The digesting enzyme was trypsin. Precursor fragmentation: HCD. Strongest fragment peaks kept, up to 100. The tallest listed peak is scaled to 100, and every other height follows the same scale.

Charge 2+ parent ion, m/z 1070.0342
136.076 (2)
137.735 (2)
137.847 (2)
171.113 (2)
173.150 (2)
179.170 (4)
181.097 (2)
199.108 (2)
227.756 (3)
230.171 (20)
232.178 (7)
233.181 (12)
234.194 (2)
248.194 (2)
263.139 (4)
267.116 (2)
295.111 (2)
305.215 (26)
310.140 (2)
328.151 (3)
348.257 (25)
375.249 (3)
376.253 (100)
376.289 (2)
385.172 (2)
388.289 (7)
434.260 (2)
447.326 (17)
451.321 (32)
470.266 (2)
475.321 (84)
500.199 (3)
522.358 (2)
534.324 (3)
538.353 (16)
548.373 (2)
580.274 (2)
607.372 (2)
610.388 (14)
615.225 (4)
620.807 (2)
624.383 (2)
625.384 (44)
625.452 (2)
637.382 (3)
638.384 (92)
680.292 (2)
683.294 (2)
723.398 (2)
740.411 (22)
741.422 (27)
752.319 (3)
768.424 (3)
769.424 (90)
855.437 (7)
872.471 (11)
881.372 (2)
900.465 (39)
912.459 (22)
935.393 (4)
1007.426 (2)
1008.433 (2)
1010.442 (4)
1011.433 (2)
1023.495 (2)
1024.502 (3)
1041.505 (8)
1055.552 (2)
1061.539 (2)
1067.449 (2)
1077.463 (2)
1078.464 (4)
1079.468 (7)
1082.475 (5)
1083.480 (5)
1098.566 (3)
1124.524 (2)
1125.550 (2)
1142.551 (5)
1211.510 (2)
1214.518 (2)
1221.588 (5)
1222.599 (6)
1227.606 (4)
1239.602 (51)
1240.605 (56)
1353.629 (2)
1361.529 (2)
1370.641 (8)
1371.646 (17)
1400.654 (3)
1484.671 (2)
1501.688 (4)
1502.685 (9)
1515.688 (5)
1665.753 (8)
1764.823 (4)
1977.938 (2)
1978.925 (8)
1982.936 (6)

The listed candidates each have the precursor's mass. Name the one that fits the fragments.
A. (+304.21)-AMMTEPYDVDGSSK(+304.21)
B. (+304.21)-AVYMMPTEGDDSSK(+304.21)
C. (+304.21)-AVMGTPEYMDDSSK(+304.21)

Select B ((+304.21)-AVYMMPTEGDDSSK(+304.21)). The b and y ion matches total 4 for A, 18 for B and 7 for C.

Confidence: 0.99
Peak assignments:
| m/z | ion |
|---|---|
| 136.076 | imm(Y) |
| 171.113 | internal PT-CO |
| 181.097 | internal PT-H2O |
| 199.108 | internal PT |
| 263.139 | internal VY |
| 267.116 | internal YM-CO |
| 295.111 | internal YM |
| 305.215 | intact tag |
| 310.140 | internal PTE-H2O |
| 328.151 | internal PTE |
| 348.257 | a1+ |
| 376.253 | b1+ |
| 385.172 | internal PTEG |
| 447.326 | a2+ |
| 451.321 | y1+ |
| 475.321 | b2+ |
| 500.199 | internal PTEGD |
| 538.353 | y2+ |
| 607.372 | y3-H2O+ |
| 610.388 | a3+ |
| 615.225 | internal PTEGDD |
| 625.384 | y3+ |
| 638.384 | b3+ |
| 740.411 | y4+ |
| 769.424 | b4+ |
| 855.437 | y5+ |
| 872.471 | a5+ |
| 900.465 | b5+ |
| 912.459 | y6+ |
| 1023.495 | y7-H2O+ |
| 1041.505 | y7+ |
| 1098.566 | b7+ |
| 1142.551 | y8+ |
| 1221.588 | y9-H2O+ |
| 1222.599 | y9-H2O+ 13C |
| 1227.606 | b8+ |
| 1239.602 | y9+ |
| 1240.605 | y9+ 13C |
| 1353.629 | y10-NH3+ |
| 1370.641 | y10+ |
| 1484.671 | y11-NH3+ |
| 1501.688 | y11+ |